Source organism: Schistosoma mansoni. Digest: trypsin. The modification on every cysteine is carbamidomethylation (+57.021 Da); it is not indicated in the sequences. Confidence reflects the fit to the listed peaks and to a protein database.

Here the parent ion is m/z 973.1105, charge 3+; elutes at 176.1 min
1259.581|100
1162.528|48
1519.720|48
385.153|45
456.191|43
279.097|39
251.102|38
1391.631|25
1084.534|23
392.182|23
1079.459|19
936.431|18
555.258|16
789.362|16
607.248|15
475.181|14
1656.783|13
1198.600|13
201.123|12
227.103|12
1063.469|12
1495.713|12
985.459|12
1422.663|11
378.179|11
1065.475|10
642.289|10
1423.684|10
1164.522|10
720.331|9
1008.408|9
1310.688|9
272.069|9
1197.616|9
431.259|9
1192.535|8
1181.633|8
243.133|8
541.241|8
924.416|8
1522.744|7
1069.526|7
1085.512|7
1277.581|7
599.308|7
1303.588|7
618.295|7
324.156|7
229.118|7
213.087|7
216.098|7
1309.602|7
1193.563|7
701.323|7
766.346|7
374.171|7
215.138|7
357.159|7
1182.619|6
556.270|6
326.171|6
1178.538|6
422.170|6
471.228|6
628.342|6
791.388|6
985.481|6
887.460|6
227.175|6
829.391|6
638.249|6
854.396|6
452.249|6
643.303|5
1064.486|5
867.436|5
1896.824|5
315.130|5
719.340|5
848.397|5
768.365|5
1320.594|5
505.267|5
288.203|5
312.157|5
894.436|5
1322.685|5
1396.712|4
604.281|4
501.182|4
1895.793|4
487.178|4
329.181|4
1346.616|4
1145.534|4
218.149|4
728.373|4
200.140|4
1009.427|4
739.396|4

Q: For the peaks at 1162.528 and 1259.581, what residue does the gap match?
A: Delta = 97.053; match: proline (P) (residue mass 97.053).

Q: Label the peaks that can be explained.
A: y2 218.149 | y3 378.179 | y4 541.241 | y5 642.289 | y6 789.362 | y7 936.431 | y8 1065.475 | y9 1162.528 | y10 1259.581 | y15 1896.824 | b2 279.097 | b3 392.182 | b4 505.267 | b13 1495.713 | y2-H2O 200.140 | y2-NH3 201.123 | b3-H2O 374.171 | a2 251.102 | internal PPE 324.156 | internal PPEF 471.228 | internal PDFD 475.181 | internal PPEFF 618.295 | internal PDFDY 638.249 | internal PPEFFT 719.340

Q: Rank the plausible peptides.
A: DYILETASKPDFDYPPEFFTYCAK
Estimated confidence: 0.99

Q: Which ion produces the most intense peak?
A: The ion y10 gives the peak at m/z 1259.581; it corresponds to the last 10 residues (PPEFFTYCAK), charge 1+.

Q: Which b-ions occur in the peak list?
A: b2, b3, b4 and b13.

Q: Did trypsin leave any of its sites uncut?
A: Missed cleavages: none.